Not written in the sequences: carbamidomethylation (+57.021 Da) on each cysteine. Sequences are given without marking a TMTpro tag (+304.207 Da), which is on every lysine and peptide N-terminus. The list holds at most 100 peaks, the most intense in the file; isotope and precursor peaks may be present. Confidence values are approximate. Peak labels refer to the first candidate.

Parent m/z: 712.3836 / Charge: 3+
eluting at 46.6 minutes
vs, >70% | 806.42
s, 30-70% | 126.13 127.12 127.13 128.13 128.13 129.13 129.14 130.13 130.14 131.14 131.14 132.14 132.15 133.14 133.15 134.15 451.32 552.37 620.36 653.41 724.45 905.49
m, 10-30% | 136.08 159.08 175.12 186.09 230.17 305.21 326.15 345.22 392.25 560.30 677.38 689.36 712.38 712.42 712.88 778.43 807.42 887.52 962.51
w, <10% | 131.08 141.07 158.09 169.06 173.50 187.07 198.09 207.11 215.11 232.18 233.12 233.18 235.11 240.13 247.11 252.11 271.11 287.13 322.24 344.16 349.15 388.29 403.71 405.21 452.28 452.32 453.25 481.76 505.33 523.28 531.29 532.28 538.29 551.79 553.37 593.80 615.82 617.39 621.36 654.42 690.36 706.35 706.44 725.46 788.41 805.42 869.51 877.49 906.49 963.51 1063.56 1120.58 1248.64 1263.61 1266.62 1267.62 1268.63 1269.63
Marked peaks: 451.32 [y1 +K]; 552.37 [y2 +T]; 653.41 [y3 +T]; 724.45 [y4 +A]; 887.52 [y5 +Y]; 392.25 [b1 +S]; 505.33 [b2 +L]; 620.36 [b3 +D]; 677.38 [b4 +G]; 806.42 [b5 +E]; 905.49 [b6 +V]; 962.51 [b7 +G]; 1063.56 [b8 +T]; 1120.58 [b9 +G]; 1248.64 [b10 +Q]; 706.44 [y4-H2O]; 869.51 [y5-H2O]; 788.41 [b5-H2O]; 778.43 [a5]; 877.49 [a6]; 131.08 [int(GT-CO)]; 141.07 [int(GT-H2O)]; 158.09 [int(GQ-CO)]; 159.08 [int(GT)]; 169.06 [int(GE-H2O)]; 186.09 [int(GQ)]; 187.07 [int(GE)]; 207.11 [int(YA-CO)]; 235.11 [int(YA)]; 287.13 [int(TGQ)]; 344.16 [int(GTGQ)]; 349.15 [int(GQY)]; 136.08 [imm. Y]; 305.21 [tag ion]; 126.13 [reporter ion]; 127.12 [reporter ion]; 127.13 [reporter ion]; 128.13 [reporter ion]; 128.13 [reporter ion]; 129.13 [reporter ion]; 129.14 [reporter ion]; 130.13 [reporter ion]; 130.14 [reporter ion]; 131.14 [reporter ion]; 131.14 [reporter ion]; 132.14 [reporter ion]; 132.15 [reporter ion]; 133.14 [reporter ion]; 133.15 [reporter ion]; 134.15 [reporter ion]; 452.32 [y1 M+1]; 553.37 [y2 M+1]; 621.36 [b3 M+1]; 654.42 [y3 M+1]; 725.46 [y4 M+1]; 807.42 [b5 M+1]; 906.49 [b6 M+1]; 963.51 [b7 M+1]
Best hit: SLDGEVGTGQYATTK
Reliability: 99%
Could also be: none
PTMs: only the fixed ones | Formula: C80[13C]14H153N19[15N]4O32 | Theoretical neutral mass: 2134.1403 Da | Intensity explained: 79% | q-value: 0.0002 | Neutral mass: 2134.129 Da

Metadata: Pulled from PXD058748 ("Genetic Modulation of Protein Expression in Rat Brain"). The origin of the sample is Rattus norvegicus. Experimental condition: material: whole brain. Digestion was done with trypsin. The measurements used Orbitrap Fusion as the mass spectrometer and HCD for fragmentation.